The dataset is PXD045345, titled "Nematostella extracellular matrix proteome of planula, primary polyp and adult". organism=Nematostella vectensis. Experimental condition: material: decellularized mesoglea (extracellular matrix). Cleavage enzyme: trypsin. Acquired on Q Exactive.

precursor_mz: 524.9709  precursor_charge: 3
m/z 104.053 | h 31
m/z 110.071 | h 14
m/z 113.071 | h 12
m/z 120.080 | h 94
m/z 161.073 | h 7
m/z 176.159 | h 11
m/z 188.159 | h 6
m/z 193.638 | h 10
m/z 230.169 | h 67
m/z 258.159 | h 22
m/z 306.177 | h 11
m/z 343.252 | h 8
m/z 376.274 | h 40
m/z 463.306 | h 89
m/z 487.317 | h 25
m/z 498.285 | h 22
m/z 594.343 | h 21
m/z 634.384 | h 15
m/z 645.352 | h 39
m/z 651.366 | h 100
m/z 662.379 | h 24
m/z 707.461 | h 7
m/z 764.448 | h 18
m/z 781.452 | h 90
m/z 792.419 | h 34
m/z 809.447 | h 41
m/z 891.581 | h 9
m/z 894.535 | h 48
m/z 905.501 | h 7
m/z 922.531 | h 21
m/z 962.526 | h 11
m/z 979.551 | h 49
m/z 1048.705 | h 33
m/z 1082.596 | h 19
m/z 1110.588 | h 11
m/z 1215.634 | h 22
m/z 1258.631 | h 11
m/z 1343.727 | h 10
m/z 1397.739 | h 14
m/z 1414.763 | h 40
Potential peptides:
1) [TMT6plex]-REFFLGMSK[TMT6plex], 99%
Formula: C67[13C]8H119N15[15N]2O17S; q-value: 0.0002; Residues whose order the peaks leave open: none
Peak annotations:
651.366: y(4)
120.080: Imm-F
781.452: a(4)
463.306: y(2)
230.169: intact tag
979.551: b(6)
894.535: a(5)
809.447: b(4)
376.274: y(1)
645.352: b(3)-17
792.419: b(4)-17
104.053: Imm-M
487.317: a(2)
662.379: b(3)
258.159: b(2)^2
498.285: b(2)-17
922.531: b(5)
594.343: y(3)
1082.596: a(7)
764.448: y(5)
634.384: a(3)
962.526: b(6)-17
1110.588: b(7)
193.638: b(1)^2
905.501: b(5)-17